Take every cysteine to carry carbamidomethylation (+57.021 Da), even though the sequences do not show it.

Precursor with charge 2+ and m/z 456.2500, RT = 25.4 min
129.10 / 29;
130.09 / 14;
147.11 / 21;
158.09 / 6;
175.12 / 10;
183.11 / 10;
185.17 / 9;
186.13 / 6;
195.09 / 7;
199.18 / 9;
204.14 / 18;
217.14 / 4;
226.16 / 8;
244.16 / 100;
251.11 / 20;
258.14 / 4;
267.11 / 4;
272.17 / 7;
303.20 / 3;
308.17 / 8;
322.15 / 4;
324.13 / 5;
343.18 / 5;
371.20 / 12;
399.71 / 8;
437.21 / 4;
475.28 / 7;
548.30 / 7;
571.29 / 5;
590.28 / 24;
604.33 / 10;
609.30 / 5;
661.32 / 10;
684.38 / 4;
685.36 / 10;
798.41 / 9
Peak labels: 147.11 = y1+ +K | 204.14 = y2+ +G | 303.20 = y3+ +V | 475.28 = y5+ +AT | 604.33 = y6+ +E | 371.20 = y7++ +H | 798.41 = y8+ +G | 399.71 = y8++ | 308.17 = b3+ +LGH | 437.21 = b4+ +E | 609.30 = b6+ +AT | 129.10 = y1-H2O+ | 130.09 = y1-NH3+ | 258.14 = int. TVG | 324.13 = int. GHE
Putative peptide: LGHEATVGK - 99%
Mods: none
Elemental formula: C39H66N12O13
Monoisotopic mass: 910.4872 Da
Precursor error: -2.0 ppm
Intensity explained: 37%
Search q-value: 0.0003
From protein: ATP-citrate synthase (Acly, P16638)
Residues: 89-97
Species: Rattus norvegicus
Observed mass: 910.485 Da
Residues the ladder does not order: A5-T6

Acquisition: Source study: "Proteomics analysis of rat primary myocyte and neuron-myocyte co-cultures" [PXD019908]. Source organism: Rattus norvegicus. The sample: material: neonatal cardiomyocyte and sympathetic neuron co-culture cells; treatment: co-culture with sympathetic stellate neurons. Proteins were proteolysed with trypsin. Spectra were acquired on Q Exactive.